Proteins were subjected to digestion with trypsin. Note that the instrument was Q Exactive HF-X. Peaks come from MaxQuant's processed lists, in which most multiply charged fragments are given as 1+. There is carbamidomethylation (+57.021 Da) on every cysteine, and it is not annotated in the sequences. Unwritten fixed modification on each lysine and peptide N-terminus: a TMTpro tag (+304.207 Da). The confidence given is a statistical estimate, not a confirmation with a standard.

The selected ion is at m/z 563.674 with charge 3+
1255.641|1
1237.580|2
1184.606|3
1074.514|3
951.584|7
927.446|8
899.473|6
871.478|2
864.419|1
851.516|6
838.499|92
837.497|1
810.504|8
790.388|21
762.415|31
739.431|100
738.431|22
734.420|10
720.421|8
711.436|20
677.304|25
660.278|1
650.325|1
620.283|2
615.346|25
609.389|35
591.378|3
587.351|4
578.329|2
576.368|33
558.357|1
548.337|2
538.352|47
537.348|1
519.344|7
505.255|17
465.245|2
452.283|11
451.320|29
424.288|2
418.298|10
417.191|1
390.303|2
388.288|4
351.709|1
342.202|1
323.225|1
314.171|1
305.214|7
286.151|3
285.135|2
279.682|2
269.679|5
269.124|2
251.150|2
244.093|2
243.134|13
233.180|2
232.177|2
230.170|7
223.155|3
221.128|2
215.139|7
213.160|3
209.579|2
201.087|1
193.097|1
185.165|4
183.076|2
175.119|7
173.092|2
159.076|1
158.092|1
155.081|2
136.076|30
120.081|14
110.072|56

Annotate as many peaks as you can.
451.320 [y1 +K]; 538.352 [y2 +S]; 269.679 [y2^2]; 609.389 [y3 +A]; 738.431 [y4 +E]; 851.516 [y5 +I]; 418.298 [b1 +L]; 519.344 [b2 +T]; 576.368 [b3 +G]; 739.431 [b4 +Y]; 838.499 [b5 +V]; 951.584 [b6 +I]; 591.378 [y3-H2O]; 720.421 [y4-H2O]; 558.357 [b3-H2O]; 390.303 [a1]; 711.436 [a4]; 810.504 [a5]; 159.076 [internal TG]; 173.092 [internal EA-CO]; 183.076 [internal EA-H2O]; 185.165 [internal VI-CO]; 201.087 [internal EA]; 213.160 [internal VI]; 215.139 [internal IE-CO]; 243.134 [internal IE]; 314.171 [internal IEA]; 342.202 [internal VIE]; 136.076 [immonium Y]; 305.214 [tag ion]

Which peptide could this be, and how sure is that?
LTGYVIEASK
Confidence: high
Next best: none found

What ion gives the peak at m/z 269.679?
The ion y2^2 gives the peak at m/z 269.679; it corresponds to the last 2 residues (SK), charge 2+.

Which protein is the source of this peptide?
Titin (TTN, A0A9F5I8Y1), residues 28960 to 28969.